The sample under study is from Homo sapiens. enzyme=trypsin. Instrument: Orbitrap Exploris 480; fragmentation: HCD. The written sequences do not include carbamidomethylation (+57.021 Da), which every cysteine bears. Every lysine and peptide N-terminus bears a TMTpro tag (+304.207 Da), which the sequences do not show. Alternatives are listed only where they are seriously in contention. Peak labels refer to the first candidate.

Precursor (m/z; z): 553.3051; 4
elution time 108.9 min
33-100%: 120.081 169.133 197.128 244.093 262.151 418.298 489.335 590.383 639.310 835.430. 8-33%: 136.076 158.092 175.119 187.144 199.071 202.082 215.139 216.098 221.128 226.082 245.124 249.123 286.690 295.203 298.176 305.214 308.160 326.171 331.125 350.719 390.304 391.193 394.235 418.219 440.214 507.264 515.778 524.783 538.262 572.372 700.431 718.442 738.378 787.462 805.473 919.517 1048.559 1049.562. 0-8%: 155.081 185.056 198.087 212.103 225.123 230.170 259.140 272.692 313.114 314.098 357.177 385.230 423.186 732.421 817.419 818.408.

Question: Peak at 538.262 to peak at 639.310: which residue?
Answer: Between the peaks lies a gap of 101.048, matching threonine (T), for which the residue mass is 101.048.

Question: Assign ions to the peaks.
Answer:
  120.08 Imm-F
  158.09 y1-NH3
  169.13 PV-CO internal
  175.12 y1
  187.14 IT-CO internal
  197.13 PV internal
  198.09 QS-H2O internal
  202.08 SN internal
  215.14 IT internal
  216.10 QS internal
  221.13 TF-CO internal
  226.08 NE-H2O internal
  244.09 NE internal
  245.12 y2-NH3
  249.12 TF internal
  262.15 y2
  298.18 PVT internal
  305.21 tag ion
  313.11 SNE-H2O internal
  331.13 SNE internal
  357.18 NEI internal
  390.30 a1
  391.19 y3
  418.22 y7++
  418.30 b1
  489.34 b2
  538.26 y4
  572.37 b3-H2O
  590.38 b3
  639.31 y5
  700.43 b4-H2O
  718.44 b4
  738.38 y6
  787.46 b5-H2O
  805.47 b5
  817.42 y7-H2O
  818.41 y7-NH3
  835.43 y7
  919.52 b6
  1048.56 b7
  1049.56 y9

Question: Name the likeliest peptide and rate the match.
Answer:
- LATQSNEITIPVTFESR (secure)

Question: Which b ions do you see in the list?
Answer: b1, b2, b3, b4, b5, b6 and b7.

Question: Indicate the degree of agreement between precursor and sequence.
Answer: A theoretical m/z of 553.3052 puts the error at -0.1 ppm.

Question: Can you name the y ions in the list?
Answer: y1, y2, y3, y4, y5, y6, y7 and y9.

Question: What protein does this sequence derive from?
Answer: Heat shock protein beta-1 (HSPB1, P04792), residues 172 to 188.